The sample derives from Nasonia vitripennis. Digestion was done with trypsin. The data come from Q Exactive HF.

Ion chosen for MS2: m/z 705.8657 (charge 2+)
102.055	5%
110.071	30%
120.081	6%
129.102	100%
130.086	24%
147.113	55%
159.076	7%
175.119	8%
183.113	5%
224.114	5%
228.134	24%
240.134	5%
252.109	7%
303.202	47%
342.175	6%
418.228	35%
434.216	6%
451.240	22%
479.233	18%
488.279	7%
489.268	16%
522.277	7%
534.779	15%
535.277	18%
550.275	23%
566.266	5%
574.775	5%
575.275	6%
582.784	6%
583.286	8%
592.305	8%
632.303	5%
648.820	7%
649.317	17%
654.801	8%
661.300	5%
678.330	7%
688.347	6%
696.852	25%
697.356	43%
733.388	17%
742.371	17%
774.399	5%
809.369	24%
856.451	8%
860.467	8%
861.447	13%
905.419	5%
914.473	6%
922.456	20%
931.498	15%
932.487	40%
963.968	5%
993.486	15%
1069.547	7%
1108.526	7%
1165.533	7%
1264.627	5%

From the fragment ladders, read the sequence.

The neutral mass is 1409.717 Da for the 2+ precursor at m/z 705.8657.

y series, read from the C-terminus, starting from water plus a proton (19.018):
y1 147.113: +128.095 = K
y(n) 303.202: +156.089 = tentatively R, or G + V, order unknown
y(n) 418.228: +115.026 = perhaps D
y(n) 489.268: +71.040 = A
y(n) 733.388: +244.120 = tentatively F + P, or L/I + M, order unknown
y(n) 861.447: +128.059 = Q
y(n) 932.487: +71.040 = A
y(n) 1069.547: +137.060 = H
Final y -> MH+: 341.18 = residues left unassigned

b ions read from the N-terminal end; the starting point is a proton (1.007):
b2 228.134: +227.127 = tentatively A + R, or L/I + N, or Q + V, order unknown
b3 342.175: +114.041 = N
b4 479.233: +137.058 = H
b5 550.275: +71.042 = A
b6 678.330: +128.055 = Q
b7 809.369: +131.039 = M
b8 922.456: +113.087 = L/I
b9 993.486: +71.030 = A
b10 1108.526: +115.040 = perhaps D
b11 1165.533: +57.007 = G
From the final b ion to the full peptide (MH+, water subtracted): 227.18 = tentatively K + V, order unknown

Across the two ladders, b 1165.533 to the complement of y 147.113: 99.09 = V

Result: <gap 227.127>NHAQMLA<gap 115.040>GVK, incomplete where a mass is shown. Each L may be isoleucine.

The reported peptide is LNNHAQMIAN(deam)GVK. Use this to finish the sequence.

Gap 227.127 -> LN (227.127)
Gap 115.040 -> N(deam) (115.027)
The whole peptide comes to 1409.709 Da, against 1409.717 measured.

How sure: 99%
Peak identities: 147.113: y1 | 303.202: y3 | 418.228: y4 | 489.268: y5 | 733.388: y7 | 861.447: y8 | 932.487: y9 | 1069.547: y10 | 535.277: y10²⁺ | 592.305: y11²⁺ | 649.317: y12²⁺ | 228.134: b2 | 342.175: b3 | 479.233: b4 | 550.275: b5 | 678.330: b6 | 809.369: b7 | 922.456: b8 | 993.486: b9 | 1108.526: b10 | 1165.533: b11 | 1264.627: b12 | 129.102: y1-H2O | 130.086: y1-NH3 | 661.300: b6-NH3 | 905.419: b8-NH3 | 451.240: a4 | 522.277: a5 | 696.852: prec-H2O²⁺ | 697.356: prec-NH3²⁺ | 224.114: int(NH-CO) | 252.109: int(NH) | 110.071: imm(H)